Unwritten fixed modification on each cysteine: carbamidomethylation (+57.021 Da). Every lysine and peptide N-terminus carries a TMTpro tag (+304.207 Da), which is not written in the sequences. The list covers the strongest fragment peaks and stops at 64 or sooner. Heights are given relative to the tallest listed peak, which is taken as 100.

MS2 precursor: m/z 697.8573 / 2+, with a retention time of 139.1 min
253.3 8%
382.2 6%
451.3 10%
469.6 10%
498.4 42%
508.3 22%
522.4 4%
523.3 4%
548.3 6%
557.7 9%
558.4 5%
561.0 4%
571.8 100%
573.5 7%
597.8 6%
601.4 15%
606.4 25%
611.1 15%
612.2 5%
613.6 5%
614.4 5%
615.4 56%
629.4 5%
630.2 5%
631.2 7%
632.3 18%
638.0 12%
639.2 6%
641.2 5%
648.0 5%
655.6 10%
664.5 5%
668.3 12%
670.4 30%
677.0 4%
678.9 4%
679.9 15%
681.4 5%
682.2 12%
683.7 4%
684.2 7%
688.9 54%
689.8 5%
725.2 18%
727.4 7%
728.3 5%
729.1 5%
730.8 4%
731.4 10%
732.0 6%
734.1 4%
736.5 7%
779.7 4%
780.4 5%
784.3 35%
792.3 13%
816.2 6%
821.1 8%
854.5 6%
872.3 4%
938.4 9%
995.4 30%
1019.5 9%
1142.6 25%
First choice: AFFGGPGGFSF
Confidence: 0.99
PTMs: only the fixed ones
Calculated mass: 1393.6991 Da
Precursor mass error: +0.7 ppm
Cleavages seen: 8 of 10
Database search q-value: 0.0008
Source protein: DnaJ homolog subfamily C member 7 (Dnajc7, Q9QYI3)
Location: 471-481
Measured neutral mass: 1393.700 Da
Annotated peaks:
253.3 8% <y2>
382.2 6% <y3-H2O>
451.3 10% <n/a>
469.6 10% <n/a>
498.4 42% <n/a>
508.3 22% <n/a>
522.4 4% <n/a>
523.3 4% <b2>
548.3 6% <n/a>
557.7 9% <n/a>
558.4 5% <n/a>
561.0 4% <n/a>
571.8 100% <n/a>
573.5 7% <n/a>
597.8 6% <n/a>
601.4 15% <n/a>
606.4 25% <n/a>
611.1 15% <y6>
612.2 5% <y6 isotope>
613.6 5% <n/a>
614.4 5% <n/a>
615.4 56% <n/a>
629.4 5% <n/a>
630.2 5% <n/a>
631.2 7% <n/a>
632.3 18% <n/a>
638.0 12% <n/a>
639.2 6% <n/a>
641.2 5% <n/a>
648.0 5% <n/a>
655.6 10% <n/a>
664.5 5% <n/a>
668.3 12% <y7>
670.4 30% <b3>
677.0 4% <n/a>
678.9 4% <n/a>
679.9 15% <n/a>
681.4 5% <n/a>
682.2 12% <n/a>
683.7 4% <n/a>
684.2 7% <n/a>
688.9 54% <precursor-H2O^2+>
689.8 5% <n/a>
725.2 18% <y8>
727.4 7% <b4>
728.3 5% <n/a>
729.1 5% <n/a>
730.8 4% <n/a>
731.4 10% <n/a>
732.0 6% <n/a>
734.1 4% <n/a>
736.5 7% <n/a>
779.7 4% <n/a>
780.4 5% <n/a>
784.3 35% <b5>
792.3 13% <n/a>
816.2 6% <n/a>
821.1 8% <n/a>
854.5 6% <n/a>
872.3 4% <y9>
938.4 9% <b7>
995.4 30% <b8>
1019.5 9% <y10>
1142.6 25% <b9>

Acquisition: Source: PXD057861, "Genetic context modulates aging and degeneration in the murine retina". The sample derives from Mus musculus. Recorded for this sample: material: retina; mixed conditions: nine mouse strains at 4, 12 and 18 months, both sexes, plus pooled carrier channel. The peptides come from proteins digested with trypsin. MS/MS on Orbitrap Eclipse, fragmentation by CID. Fragment masses are of low resolution, good to about 0.5 m/z.